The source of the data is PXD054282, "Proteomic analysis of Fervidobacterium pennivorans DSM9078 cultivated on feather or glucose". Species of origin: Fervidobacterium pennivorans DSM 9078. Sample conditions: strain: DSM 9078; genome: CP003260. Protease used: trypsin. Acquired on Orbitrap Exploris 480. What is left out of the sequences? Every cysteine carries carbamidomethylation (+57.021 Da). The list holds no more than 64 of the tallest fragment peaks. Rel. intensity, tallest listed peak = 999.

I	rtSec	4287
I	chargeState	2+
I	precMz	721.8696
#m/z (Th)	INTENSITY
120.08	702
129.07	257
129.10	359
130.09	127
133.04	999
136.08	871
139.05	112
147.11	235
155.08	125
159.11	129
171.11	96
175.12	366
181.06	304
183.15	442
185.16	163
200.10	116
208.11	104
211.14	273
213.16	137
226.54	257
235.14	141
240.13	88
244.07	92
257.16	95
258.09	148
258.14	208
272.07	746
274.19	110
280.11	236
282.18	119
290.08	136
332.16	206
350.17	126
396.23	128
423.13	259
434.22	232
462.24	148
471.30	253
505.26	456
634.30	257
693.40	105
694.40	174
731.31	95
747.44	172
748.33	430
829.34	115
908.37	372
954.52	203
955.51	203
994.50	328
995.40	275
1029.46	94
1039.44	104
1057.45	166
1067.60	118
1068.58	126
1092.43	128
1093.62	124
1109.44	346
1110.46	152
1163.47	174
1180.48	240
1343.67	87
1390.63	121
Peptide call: VSYVYQQLWEK - 0.99
Molecular formula: C69H99N15O19
Precursor error: +0.3 ppm
Matched intensity: 19%
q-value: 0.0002
Protein's organism: Fervidobacterium pennivorans
Interpreted peaks: 129.10 = y1-H2O, 130.09 = y1-NH3, 136.08 = Y immonium, 147.11 = y1, 159.11 = a2, 258.14 = y2-H2O, 332.16 = b3-H2O, 350.17 = b3, 462.24 = y3, 994.50 = y7, 1343.67 = y10